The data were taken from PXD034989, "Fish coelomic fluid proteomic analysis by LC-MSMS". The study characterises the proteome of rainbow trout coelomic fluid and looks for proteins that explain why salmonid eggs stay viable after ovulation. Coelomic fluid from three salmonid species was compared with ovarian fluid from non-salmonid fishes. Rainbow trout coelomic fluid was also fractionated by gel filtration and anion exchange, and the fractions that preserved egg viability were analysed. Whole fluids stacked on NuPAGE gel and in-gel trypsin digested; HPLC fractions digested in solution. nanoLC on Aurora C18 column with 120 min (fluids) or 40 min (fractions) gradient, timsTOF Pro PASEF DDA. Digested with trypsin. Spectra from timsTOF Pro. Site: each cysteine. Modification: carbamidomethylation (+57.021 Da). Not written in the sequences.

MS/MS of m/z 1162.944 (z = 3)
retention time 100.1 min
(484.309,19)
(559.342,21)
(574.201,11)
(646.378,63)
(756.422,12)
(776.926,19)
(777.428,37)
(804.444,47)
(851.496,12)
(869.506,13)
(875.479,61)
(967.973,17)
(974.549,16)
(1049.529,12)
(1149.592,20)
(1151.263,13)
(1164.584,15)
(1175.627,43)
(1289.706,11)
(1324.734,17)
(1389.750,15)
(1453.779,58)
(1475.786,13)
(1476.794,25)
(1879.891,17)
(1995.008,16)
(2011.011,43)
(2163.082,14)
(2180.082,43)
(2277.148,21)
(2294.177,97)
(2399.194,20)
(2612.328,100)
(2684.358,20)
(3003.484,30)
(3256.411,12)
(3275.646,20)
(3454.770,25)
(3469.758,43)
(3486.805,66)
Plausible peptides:
  VITAVGNTIQDVIEVDDDLSTLSNVASASGLIEK - 90%
Modifications: none | Molecular formula: C149H252N38O57 | Intensity explained: 70% | Measured neutral mass: 3485.810 Da | Residues whose order the peaks leave open: V1-V5, G6-T8, Q10-I13, D16-L19, T21-L22, S27-A28, G30-K34
Matched peaks: {"b5": 484.309, "y5": 559.342, "y6": 646.378, "b8": 756.422, "y8": 804.444, "b9-H2O": 851.496, "b9": 869.506, "y9": 875.479, "y19++": 967.973, "y10": 974.549, "y12": 1175.627, "b13": 1324.734, "y14": 1389.750, "b14": 1453.779, "y15": 1476.794, "b18-H2O": 1879.891, "b19": 2011.011, "y21": 2163.082, "b22-H2O": 2294.177, "b23": 2399.194, "b25": 2612.328, "y29": 3003.484, "prec": 3486.805}